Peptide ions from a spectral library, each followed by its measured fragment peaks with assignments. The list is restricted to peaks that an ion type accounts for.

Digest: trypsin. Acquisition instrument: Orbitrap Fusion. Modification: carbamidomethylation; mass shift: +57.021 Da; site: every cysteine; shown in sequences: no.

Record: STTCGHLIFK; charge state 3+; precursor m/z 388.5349
84.081 ... 32 imm K-NH3
86.097 ... 100 imm L/I
110.071 ... 18 imm H
120.081 ... 43 imm F
129.102 ... 37 y1-H2O
130.086 ... 31 y1-NH3
133.043 ... 4 imm C(cam)
147.113 ... 32 y1
161.092 ... 20 a2
189.087 ... 10 b2
195.087 ... 4 GH internal
294.181 ... 23 y2
308.170 ... 11 GHL internal
329.203 ... 3 y5 2+
355.118 ... 4 CGH internal
407.266 ... 5 y3
437.732 ... 4 y7 2+
520.345 ... 4 y4
714.427 ... 6 y6
874.467 ... 3 y7
Estimated confidence: 0.99

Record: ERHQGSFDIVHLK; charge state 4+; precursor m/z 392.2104
199.132 ... 24 y3 2+
260.196 ... 29 y2
286.148 ... 30 b2
339.158 ... 23 b6-H2O 2+
348.163 ... 30 b6 2+
350.219 ... 28 IVH internal
397.253 ... 33 y3
423.210 ... 72 b3
470.207 ... 75 b8-H2O 2+
479.214 ... 100 b8 2+
957.412 ... 37 b8
Estimated confidence: 0.99

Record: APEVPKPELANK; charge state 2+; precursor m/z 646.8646
102.055 ... 11 imm E
129.102 ... 100 y1-H2O
130.086 ... 26 y1-NH3
141.102 ... 31 a2
147.112 ... 33 y1
169.097 ... 44 b2
261.156 ... 10 y2
298.138 ... 67 b3
326.170 ... 10 PEV internal
369.211 ... 15 a4
397.206 ... 9 b4
671.363 ... 31 y6
896.523 ... 57 y8
995.576 ... 9 y9
Estimated confidence: 0.99